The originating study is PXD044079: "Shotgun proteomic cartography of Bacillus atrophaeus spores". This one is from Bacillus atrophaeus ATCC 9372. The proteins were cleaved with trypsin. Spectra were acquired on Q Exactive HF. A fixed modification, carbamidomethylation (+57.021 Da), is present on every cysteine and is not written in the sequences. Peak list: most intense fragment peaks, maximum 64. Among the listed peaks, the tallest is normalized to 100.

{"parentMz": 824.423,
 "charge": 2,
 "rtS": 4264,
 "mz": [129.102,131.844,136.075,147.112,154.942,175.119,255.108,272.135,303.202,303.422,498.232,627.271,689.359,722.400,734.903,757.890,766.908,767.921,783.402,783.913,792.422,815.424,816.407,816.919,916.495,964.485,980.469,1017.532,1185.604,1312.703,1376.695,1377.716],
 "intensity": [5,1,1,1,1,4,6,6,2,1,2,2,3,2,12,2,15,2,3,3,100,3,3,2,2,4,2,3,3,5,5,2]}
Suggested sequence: DRPEETVVSTVM[Oxidation]LR
Confidence: good, 90%
Lower-ranked matches: none close
Modifications: oxidation on M12; Elemental formula: C68H118N20O25S; Theoretical neutral mass: 1646.8298 Da; Share of listed intensity explained: 73%; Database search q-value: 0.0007; Species: Bacillus atrophaeus; Measured neutral mass: 1646.831 Da; Order not fixed by the main ion series: P3-E4, T6-V8, S9-L13
Assignments:
175.119	y1
255.108	b2-NH3
272.135	b2
498.232	b4
627.271	b5
722.400	y6
757.890	y13-H2O++
766.908	y13++
792.422	precursor-CH4SO++
815.424	precursor-H2O++
1312.703	y12-CH4SO
1376.695	y12